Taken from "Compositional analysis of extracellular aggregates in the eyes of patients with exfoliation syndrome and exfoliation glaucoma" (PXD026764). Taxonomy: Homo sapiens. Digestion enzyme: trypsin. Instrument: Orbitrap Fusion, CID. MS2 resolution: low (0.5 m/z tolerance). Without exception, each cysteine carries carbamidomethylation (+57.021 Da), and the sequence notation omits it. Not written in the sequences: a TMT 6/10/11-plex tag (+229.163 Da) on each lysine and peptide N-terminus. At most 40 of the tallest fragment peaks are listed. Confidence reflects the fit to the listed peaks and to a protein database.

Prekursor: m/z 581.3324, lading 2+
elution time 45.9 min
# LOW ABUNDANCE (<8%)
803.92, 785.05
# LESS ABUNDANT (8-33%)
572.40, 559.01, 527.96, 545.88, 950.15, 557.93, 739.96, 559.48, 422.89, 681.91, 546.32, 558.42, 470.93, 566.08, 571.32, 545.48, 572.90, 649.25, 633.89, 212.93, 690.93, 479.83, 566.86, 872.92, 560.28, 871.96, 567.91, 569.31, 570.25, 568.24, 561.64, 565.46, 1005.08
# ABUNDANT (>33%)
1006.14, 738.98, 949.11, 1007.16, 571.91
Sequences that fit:
1. GALGPGGPLGH | 0.90
PTMs: only the fixed ones; Calculated mass: 1160.6505 Da; Precursor error: -0.2 ppm; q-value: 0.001; Precursor neutral mass: 1160.650 Da; Cleavage: one end was not made by the enzyme
Interpreted peaks:
212.93  y2
422.89  y4
470.93  b3
479.83  y5
527.96  b4
571.91  prec-18^2
633.89  y7
690.93  y8
738.98  b7
739.96  b7 isotope
949.11  b9
950.15  b9 isotope
1006.14  b10
1007.16  b10 isotope